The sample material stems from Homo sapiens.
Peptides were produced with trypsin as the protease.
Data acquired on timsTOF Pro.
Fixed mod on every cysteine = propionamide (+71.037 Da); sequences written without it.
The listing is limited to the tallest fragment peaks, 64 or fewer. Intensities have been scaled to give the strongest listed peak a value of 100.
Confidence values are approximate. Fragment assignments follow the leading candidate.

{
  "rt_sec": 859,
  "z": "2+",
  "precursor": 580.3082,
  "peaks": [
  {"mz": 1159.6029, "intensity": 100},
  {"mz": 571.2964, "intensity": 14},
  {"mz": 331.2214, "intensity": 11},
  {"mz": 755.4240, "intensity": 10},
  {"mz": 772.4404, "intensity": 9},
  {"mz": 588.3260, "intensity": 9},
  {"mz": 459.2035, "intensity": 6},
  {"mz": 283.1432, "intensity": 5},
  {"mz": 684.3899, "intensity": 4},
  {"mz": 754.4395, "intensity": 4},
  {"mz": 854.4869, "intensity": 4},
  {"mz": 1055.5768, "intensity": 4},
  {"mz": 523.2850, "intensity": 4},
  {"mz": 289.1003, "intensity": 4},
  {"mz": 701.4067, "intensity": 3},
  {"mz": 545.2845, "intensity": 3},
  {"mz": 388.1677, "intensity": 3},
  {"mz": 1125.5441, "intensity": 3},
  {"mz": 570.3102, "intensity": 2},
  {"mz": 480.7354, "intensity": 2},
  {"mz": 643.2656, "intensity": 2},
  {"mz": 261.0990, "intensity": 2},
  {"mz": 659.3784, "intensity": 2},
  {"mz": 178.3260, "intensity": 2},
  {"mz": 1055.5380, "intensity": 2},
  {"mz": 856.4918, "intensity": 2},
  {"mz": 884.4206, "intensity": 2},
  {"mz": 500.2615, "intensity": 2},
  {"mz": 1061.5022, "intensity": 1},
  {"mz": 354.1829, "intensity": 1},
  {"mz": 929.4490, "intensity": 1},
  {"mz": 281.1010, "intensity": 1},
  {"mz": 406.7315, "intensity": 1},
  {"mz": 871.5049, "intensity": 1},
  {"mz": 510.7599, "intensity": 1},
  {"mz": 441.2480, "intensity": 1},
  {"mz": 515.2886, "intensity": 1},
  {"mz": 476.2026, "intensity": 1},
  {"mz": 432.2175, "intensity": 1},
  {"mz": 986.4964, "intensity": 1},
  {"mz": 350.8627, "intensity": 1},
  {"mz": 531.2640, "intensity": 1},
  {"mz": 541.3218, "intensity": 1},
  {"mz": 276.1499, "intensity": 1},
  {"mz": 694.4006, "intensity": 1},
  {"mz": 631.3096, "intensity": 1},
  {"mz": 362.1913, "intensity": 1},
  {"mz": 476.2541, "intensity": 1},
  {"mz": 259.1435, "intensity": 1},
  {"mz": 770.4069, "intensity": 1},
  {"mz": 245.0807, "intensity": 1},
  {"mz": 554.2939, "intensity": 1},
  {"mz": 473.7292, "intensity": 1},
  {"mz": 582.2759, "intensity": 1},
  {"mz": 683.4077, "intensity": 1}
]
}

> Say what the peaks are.
331.2214 -> y2 +RR; 588.3260 -> y5 +AAD; 701.4067 -> y6 +I; 772.4404 -> y7 +A; 871.5049 -> y8 +V; 523.2850 -> y9++ +C; 289.1003 -> b2 +NC; 388.1677 -> b3 +V; 459.2035 -> b4 +A; 500.2615 -> y4-NH3; 570.3102 -> y5-H2O; 683.4077 -> y6-H2O; 684.3899 -> y6-NH3; 754.4395 -> y7-H2O; 755.4240 -> y7-NH3; 854.4869 -> y8-NH3; 261.0990 -> a2; 571.2964 -> parent-H2O++; 1159.6029 -> parent

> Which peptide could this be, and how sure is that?
NCVAIAADRR (prob. 99%)

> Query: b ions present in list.
b2, b3 and b4.

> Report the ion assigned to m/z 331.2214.
The signal at m/z 331.2214 is annotated y2: the last 2 residues (RR), charge 1+.

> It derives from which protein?
Proteasome subunit beta type-3 (PSMB3, P49720), residues 18 to 27.

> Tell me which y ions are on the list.
y2, y5, y6, y7, y8 and y9.